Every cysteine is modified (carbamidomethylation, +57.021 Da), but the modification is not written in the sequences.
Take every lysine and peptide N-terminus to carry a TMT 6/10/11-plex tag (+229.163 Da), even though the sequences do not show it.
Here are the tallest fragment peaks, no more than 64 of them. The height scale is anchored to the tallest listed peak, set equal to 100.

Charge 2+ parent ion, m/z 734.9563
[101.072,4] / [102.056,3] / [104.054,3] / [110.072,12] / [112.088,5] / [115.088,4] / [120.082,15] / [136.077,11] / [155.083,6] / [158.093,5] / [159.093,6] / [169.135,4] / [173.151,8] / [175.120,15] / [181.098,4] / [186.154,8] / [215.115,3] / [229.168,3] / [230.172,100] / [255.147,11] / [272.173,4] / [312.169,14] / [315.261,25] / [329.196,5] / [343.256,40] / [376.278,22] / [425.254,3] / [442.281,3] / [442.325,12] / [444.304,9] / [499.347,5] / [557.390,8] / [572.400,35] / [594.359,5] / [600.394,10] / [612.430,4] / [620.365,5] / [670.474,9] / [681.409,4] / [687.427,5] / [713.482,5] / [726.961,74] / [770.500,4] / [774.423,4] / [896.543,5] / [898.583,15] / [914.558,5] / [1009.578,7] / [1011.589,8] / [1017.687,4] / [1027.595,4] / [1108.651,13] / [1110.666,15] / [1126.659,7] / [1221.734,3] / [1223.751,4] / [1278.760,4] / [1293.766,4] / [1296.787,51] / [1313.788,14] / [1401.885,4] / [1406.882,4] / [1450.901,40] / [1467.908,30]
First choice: no peptide assigned
Precursor neutral mass: 1467.898 Da

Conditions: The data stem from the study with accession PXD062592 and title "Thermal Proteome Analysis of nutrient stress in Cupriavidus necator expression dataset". Sample: Cupriavidus necator H16. Proteolysis was carried out with trypsin. Data acquired on Q Exactive. The peak lists were processed by MaxQuant, which moves fragments of known charge to their 1+ m/z.